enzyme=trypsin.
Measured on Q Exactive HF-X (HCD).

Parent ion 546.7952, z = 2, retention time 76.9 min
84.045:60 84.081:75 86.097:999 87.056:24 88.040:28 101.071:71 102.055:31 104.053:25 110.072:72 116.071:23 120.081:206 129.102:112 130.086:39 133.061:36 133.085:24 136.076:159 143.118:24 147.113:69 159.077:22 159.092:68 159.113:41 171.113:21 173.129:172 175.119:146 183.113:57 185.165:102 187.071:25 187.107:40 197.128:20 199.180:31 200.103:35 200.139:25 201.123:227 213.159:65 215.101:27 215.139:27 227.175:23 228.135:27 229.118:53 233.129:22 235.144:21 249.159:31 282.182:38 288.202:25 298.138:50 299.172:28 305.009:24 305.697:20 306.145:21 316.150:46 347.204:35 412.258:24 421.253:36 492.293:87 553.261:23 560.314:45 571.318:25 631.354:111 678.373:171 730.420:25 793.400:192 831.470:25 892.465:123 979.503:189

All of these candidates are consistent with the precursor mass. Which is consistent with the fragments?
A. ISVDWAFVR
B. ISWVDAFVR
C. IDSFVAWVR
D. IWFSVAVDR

Result: A, ISVDWAFVR.

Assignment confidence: secure, 99%
Peak annotations: 86.097 imm. L/I, 201.123 b2, 120.081 imm. F, 793.400 y6, 979.503 y8, 173.129 a2, 678.373 y5, 175.119 y1, 892.465 y7, 492.293 y4, 159.092 imm. W, 183.113 b2-H2O, 159.113 int. SV-CO, 187.107 int. SV, 282.182 b3-H2O, 421.253 y3, 88.040 imm. D, 215.101 int. VD